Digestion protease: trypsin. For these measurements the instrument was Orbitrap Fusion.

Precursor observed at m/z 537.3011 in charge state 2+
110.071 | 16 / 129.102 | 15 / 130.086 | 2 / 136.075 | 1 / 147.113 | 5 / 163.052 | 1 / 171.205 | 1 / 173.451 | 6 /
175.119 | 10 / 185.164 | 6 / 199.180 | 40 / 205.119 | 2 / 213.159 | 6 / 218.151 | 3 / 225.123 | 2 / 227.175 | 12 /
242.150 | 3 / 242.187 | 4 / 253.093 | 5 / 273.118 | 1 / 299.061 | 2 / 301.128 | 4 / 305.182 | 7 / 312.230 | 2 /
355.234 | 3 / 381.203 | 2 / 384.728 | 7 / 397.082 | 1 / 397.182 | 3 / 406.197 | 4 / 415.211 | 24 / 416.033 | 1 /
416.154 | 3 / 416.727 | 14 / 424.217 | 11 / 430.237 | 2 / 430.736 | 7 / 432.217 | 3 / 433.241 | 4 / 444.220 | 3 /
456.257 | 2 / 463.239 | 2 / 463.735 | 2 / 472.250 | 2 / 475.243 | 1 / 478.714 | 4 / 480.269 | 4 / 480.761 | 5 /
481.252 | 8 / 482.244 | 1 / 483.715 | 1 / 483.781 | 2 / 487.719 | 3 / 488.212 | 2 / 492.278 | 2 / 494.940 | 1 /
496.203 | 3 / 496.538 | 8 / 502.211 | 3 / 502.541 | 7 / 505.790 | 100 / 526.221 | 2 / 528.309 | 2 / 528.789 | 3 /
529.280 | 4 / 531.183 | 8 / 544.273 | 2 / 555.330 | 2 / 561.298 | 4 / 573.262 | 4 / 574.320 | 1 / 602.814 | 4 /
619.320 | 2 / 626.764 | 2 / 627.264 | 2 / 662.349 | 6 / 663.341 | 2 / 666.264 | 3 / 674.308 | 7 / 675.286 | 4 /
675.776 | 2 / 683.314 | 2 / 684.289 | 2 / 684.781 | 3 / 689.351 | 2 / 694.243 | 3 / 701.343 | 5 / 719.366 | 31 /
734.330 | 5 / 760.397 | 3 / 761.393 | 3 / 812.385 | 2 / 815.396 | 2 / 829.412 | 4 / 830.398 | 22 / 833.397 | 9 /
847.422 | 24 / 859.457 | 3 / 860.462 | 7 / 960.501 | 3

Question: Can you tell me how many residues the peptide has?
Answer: Peptide length = 10 residues.

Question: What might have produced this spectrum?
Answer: LLQGTQQSAK - very strong, 99%

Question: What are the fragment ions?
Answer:
- a2, 199.180
- y7, 719.366
- y8-H2O++, 415.211
- y8, 847.422
- y8-NH3, 830.398
- y1-H2O, 129.102
- b2, 227.175
- y8++, 424.217
- y3, 305.182
- y6, 662.349
- y9++, 480.761
- y1, 147.113
- y4, 433.241
- y8-H2O, 829.412
- y5, 561.298
- b3, 355.234
- p-NH3++, 528.789
- y2, 218.151
- y9, 960.501
- y5-NH3, 544.273
- y9-NH3++, 472.250
- y1-NH3, 130.086

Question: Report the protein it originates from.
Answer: DJ-1 family protein (CLOSTASPAR_03029, C0D192, [Clostridium] asparagiforme), residues 175 to 184.

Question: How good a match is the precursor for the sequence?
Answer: The theoretical value, m/z 537.3011, yields a relative error of 0.0 ppm.

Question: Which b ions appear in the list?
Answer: b2 and b3.

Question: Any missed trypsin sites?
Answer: No, none.